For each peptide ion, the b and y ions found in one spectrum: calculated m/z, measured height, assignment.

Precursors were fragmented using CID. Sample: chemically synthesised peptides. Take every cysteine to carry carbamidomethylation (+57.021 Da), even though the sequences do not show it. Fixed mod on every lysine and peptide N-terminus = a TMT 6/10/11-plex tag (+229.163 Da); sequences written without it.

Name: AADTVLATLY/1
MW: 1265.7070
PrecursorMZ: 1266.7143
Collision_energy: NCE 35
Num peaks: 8
372.244 1 b2
487.271 32 b3
588.319 21 b4
687.387 50 b5
800.472 74 b6
871.509 100 b7
972.556 74 b8
1085.640 41 b9

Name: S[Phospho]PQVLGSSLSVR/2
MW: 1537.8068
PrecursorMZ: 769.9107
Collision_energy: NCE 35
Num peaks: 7
397.169 6 b1
705.389 5 y7
721.348 100 b4
818.473 4 y8
834.432 2 b5
917.541 1 y9
1142.653 18 y11

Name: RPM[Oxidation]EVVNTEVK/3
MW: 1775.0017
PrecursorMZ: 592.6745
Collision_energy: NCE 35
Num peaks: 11
376.276 67 y1
380.205 33 b4^2
475.344 100 y2
479.273 33 b6^2
536.295 50 b7^2
573.832 17 y8^2
604.387 33 y3
651.340 83 b9^2
700.874 33 b10^2
705.434 33 y4
819.477 33 y5

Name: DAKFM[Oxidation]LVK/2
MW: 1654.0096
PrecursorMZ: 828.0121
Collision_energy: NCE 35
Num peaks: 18
345.197 6 b1
376.276 20 y1
416.234 2 b2
475.344 6 y2
588.428 5 y3
590.844 5 b6^2
620.399 1 y6^2
640.378 5 b7^2
655.917 100 y7^2
735.464 3 y4
773.492 10 b3
882.532 4 y5
920.561 5 b4
1067.596 2 b5
1180.680 5 b6
1239.790 1 y6
1279.748 15 b7
1310.827 5 y7

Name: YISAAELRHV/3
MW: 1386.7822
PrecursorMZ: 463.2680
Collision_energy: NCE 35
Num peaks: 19
255.145 4 y2
262.669 14 y4^2
327.190 7 y5^2
362.709 24 y6^2
393.234 7 b1
398.227 9 y7^2
411.246 17 y3
441.743 28 y8^2
506.318 9 b2
524.330 34 y4
567.329 45 b8^2
593.350 17 b3
635.859 100 b9^2
653.373 32 y5
664.387 40 b4
724.410 16 y6
735.424 17 b5
795.447 4 y7
864.466 12 b6

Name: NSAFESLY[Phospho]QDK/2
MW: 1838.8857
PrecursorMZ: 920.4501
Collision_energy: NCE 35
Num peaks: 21
344.213 12 b1
376.276 100 y1
431.245 19 b2
491.303 11 y2
502.282 33 b3
619.361 13 y3
649.351 36 b4
748.847 2 y10^2
778.393 78 b5
862.391 91 y4
865.425 19 b6
975.475 13 y5
978.509 14 b7
1062.507 55 y6
1191.550 7 y7
1221.539 12 b8
1338.618 24 y8
1349.598 7 b9
1409.655 16 y9
1464.625 61 b10
1496.687 11 y10